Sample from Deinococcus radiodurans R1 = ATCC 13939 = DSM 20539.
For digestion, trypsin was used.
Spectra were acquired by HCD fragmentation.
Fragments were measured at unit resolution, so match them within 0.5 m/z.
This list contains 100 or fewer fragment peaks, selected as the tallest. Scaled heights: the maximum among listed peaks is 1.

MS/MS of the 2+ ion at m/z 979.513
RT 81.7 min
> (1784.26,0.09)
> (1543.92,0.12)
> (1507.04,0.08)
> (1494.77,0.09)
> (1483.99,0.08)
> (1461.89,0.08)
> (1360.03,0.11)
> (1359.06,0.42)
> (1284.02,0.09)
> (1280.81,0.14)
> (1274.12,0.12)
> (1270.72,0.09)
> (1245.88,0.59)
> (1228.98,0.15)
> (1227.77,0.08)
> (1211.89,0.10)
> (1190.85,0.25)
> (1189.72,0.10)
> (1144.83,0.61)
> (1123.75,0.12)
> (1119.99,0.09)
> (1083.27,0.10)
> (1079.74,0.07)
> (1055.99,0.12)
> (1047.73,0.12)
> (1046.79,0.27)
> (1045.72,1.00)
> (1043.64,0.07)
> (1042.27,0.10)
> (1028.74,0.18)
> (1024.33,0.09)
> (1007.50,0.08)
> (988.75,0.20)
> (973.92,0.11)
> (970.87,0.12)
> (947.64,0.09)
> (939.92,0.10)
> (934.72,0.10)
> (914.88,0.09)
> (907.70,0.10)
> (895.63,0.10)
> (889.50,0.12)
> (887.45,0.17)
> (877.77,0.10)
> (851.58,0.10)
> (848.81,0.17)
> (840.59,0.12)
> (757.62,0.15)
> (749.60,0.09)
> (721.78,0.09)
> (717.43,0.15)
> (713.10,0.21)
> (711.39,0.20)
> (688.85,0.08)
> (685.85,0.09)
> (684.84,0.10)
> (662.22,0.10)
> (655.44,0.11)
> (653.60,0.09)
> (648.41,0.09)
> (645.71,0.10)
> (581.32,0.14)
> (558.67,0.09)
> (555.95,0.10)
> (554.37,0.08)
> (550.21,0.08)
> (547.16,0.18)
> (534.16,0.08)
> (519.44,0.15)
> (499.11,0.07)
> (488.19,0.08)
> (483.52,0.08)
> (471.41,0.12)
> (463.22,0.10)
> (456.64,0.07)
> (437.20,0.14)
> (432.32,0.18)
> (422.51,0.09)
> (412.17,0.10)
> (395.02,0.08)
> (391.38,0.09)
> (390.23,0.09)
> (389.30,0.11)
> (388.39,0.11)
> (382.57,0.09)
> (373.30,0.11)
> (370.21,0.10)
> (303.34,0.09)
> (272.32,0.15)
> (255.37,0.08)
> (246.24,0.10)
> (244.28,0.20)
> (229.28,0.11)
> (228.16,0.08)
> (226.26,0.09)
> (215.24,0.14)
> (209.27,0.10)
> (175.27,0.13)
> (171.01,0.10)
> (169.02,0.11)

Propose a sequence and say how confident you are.
ELATGQLTVGTNLIDEQR
Posterior probability: 99%

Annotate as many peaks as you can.
m/z 175.27: y1
m/z 215.24: a2
m/z 303.34: y2
m/z 432.32: y3
m/z 547.16: y4
m/z 887.45: y7
m/z 895.63: b9-18
m/z 988.75: y8
m/z 1043.64: a11
m/z 1045.72: y9
m/z 1046.79: y9 iso1
m/z 1144.83: y10
m/z 1227.77: y11-18
m/z 1245.88: y11
m/z 1280.81: b13-18
m/z 1359.06: y12
m/z 1360.03: y12 iso1
m/z 1543.92: y14
m/z 1784.26: b17

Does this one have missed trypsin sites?
No missed cleavages.

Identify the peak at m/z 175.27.
m/z 175.27 is identified as y1, representing the last residue (R), charge 1+.

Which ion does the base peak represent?
Ion: y9. m/z: 1045.72. Corresponds to the last 9 residues (GTNLIDEQR), charge 1+.